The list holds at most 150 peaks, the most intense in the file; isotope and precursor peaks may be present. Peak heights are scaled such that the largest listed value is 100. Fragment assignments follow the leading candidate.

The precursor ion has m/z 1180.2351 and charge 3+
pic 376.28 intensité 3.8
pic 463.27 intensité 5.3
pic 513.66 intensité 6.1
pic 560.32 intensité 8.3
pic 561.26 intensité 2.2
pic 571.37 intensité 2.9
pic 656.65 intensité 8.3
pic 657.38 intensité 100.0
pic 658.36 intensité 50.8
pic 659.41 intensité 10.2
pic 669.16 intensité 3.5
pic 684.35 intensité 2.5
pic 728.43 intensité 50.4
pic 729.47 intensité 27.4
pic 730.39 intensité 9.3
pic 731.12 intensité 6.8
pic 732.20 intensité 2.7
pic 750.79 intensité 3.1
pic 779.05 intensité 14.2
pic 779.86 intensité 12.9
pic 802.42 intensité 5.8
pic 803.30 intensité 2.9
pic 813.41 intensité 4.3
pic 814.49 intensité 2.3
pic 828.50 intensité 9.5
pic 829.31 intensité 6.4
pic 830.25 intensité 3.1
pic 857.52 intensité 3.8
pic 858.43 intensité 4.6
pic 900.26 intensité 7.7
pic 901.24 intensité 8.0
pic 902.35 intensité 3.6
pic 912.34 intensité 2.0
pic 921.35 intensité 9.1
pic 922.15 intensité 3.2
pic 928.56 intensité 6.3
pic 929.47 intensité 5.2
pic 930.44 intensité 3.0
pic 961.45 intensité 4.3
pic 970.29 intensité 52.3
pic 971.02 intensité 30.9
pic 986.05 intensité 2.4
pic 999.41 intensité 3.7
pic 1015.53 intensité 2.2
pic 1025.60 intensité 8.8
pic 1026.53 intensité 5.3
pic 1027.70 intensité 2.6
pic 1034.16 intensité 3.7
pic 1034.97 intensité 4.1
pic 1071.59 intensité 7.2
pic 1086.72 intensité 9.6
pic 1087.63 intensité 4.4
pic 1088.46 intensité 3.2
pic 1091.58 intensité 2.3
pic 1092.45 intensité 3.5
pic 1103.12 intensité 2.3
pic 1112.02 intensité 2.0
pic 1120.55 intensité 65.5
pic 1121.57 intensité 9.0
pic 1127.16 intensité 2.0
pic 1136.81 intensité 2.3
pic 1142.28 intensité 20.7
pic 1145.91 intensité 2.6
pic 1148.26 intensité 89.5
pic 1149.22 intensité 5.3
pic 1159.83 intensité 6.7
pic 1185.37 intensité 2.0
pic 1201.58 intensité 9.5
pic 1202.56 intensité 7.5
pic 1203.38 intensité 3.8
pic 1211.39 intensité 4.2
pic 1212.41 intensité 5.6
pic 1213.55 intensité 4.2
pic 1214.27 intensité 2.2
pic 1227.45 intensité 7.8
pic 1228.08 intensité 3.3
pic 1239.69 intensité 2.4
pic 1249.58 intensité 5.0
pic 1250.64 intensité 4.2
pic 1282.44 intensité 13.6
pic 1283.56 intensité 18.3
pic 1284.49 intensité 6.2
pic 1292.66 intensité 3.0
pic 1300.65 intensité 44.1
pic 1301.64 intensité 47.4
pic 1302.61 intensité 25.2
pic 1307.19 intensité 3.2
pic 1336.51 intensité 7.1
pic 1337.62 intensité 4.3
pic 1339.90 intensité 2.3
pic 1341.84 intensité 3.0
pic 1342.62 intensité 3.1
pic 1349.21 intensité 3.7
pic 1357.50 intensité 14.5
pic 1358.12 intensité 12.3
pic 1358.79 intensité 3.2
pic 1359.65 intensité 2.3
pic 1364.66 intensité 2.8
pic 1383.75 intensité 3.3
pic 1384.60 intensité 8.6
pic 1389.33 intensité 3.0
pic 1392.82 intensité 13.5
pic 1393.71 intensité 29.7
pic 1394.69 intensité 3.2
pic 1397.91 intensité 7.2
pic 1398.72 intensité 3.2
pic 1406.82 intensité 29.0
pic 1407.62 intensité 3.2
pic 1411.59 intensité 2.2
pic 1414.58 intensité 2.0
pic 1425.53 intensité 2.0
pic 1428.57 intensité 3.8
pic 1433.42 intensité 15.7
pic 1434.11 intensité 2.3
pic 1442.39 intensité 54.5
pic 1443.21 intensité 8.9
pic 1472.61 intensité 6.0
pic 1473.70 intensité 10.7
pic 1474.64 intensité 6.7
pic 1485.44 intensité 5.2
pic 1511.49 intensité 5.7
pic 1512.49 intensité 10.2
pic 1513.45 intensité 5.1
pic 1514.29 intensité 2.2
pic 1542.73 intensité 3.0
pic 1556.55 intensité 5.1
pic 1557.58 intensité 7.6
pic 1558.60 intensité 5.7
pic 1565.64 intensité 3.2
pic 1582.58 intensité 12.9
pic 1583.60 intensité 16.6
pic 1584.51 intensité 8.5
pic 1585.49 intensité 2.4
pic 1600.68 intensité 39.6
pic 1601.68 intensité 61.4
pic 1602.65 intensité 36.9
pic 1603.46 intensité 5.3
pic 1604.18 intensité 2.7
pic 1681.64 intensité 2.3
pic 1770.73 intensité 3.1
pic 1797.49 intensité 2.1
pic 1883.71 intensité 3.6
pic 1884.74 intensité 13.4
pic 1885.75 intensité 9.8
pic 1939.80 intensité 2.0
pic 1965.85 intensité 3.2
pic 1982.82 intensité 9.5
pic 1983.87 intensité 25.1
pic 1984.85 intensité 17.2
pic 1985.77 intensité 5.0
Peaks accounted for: 657.38 -> y4, 970.29 -> y17++, 658.36 -> y4 iso1, 728.43 -> y5, 1300.65 -> b10, 1600.68 -> b13, 729.47 -> y5 iso1, 1357.50 -> b25-H3PO4++ or b11, 779.05 -> y13++, 1392.82 -> b26-H3PO4++, 1582.58 -> b29++, 828.50 -> y14++, 1982.82 -> b17, 1201.58 -> b9, 921.35 -> y16++, 1025.60 -> y8, 560.32 -> y3, 1202.56 -> b9 iso1, 1472.61 -> b12, 463.27 -> y2, 1026.53 -> y8 iso1, 1249.58 -> y10, 813.41 -> b5, 1250.64 -> y10 iso1, 376.28 -> y1, 857.52 -> y6, 1034.16 -> y18++, 1292.66 -> b24-H3PO4++, 571.37 -> b3, 684.35 -> b4, 814.49 -> b5 iso1, 1091.58 -> y19++, 1015.53 -> b7, 561.26 -> y3 iso1
Plausible peptides:
1. (tmt)-LIDLEDSADVGDQPGEVGYSGS(ph)PAEAPPSK(tmt) (95%)
Modified residues: a TMT 6/10/11-plex tag on the N-terminus, phosphorylation on S22 and a TMT 6/10/11-plex tag on K30; Molecular formula: C144[13C]8H239N34[15N]2O58P; Calculated mass: 3537.6806 Da; Cleavages seen: 20 of 29; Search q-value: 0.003; Taxon: Homo sapiens; Neutral mass: 3537.683 Da; Stretches of unproven order: L1-D3, D6-S7, A8-D9, G15-E16, G18-S20, G21-S22, P23-A24

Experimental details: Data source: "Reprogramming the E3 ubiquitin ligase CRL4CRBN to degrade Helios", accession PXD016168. In terms of species, the sample is from Homo sapiens. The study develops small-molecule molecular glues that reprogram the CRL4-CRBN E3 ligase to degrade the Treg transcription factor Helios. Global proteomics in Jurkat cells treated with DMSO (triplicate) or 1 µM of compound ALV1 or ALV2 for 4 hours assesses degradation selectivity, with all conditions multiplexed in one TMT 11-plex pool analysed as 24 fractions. Sample details: run type: fraction series; strain: Jurkat; material: cells; health: T-cell acute lymphoblastic leukemia cell line; time: 4 hours; tmt channels: vehicle (DMSO) x3, ALV1 1 µM, ALV2 1 µM; fraction: 4. Enzyme: trypsin. The instrument was Orbitrap Fusion Lumos, and the fragmentation method was CID. Fragment tolerance: 0.5 m/z.